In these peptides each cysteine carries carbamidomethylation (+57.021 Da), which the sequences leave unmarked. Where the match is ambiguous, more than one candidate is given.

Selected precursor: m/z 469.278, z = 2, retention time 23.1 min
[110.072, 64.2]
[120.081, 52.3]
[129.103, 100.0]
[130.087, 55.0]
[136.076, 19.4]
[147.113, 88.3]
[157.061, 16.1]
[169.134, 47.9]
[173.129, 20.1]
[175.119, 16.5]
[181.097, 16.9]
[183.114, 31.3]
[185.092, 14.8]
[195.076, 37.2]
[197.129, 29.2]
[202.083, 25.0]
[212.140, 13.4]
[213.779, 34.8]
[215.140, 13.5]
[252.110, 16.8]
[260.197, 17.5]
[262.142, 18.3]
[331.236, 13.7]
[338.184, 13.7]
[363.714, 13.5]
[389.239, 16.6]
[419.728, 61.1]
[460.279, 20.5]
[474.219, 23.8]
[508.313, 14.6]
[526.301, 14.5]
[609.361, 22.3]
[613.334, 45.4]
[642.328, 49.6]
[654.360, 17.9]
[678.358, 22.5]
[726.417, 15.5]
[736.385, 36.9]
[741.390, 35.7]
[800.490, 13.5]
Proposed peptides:
1) HLLNEALK - 0.99
Formula: C42H72N12O12
Theoretical neutral mass: 936.5393 Da
Explained intensity: 33%
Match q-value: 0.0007
Protein match: Kelch-like protein 28 (klhl28, A0AC58HQ30)
Protein positions: 252-259
Precursor neutral mass: 936.541 Da
Residues whose order the peaks leave open: L2-N4
Assignments: 129.10 [y1-H2O]; 147.11 [y1]; 110.07 [immonium H]; 130.09 [y1-NH3]; 678.36 [b6]; 460.28 [y4]; 260.20 [y2]; 331.24 [y3]; 800.49 [y7]

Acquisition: The sample comes from Danio rerio. Sample details: material: gastrointestinal tract. Proteins were subjected to digestion with trypsin. Note that the data were acquired on Q Exactive HF with HCD fragmentation.